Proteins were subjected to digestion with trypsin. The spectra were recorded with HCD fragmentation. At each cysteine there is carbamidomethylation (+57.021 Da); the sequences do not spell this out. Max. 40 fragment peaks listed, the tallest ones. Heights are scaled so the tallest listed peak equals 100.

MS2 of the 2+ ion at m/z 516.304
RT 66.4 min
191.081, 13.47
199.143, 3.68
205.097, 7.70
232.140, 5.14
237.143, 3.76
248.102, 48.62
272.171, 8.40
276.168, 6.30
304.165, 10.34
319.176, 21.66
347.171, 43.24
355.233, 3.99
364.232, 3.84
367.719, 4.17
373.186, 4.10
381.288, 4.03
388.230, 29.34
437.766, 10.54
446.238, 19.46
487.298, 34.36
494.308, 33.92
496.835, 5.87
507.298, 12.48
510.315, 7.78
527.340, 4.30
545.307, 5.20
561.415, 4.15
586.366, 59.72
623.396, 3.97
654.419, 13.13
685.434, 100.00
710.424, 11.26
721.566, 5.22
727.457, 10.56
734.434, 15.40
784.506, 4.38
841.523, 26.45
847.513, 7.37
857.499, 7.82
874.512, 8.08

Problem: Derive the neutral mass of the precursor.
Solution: Evaluating 2 × (m/z − 1.00728) gives 1030.593 Da.

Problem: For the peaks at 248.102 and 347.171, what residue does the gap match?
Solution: A gap of 99.069 fits valine (V), residue mass 99.068.

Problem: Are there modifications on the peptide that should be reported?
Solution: Yes. On the peptide: carbamylation on the N-terminus.

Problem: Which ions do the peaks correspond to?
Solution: y2 232.140, y4 388.230, y5 487.298, y6 586.366, y7 685.434, y8 784.506, y9 841.523, b1 191.081, b2 248.102, b3 347.171, b4 446.238, b5 545.307, a3 319.176, p-H2O 2+ 507.298, internal VV 199.143, internal GVVV 355.233

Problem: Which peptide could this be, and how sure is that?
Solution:
1) [+43.0058]-FGVVVVGVGR (0.99)

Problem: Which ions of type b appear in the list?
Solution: b1, b2, b3, b4 and b5.

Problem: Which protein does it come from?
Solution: Biliverdin reductase A (BLVRA, P53004), residues 9 to 18.

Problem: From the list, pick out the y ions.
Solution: y2, y4, y5, y6, y7, y8 and y9.

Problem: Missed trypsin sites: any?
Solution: There are none.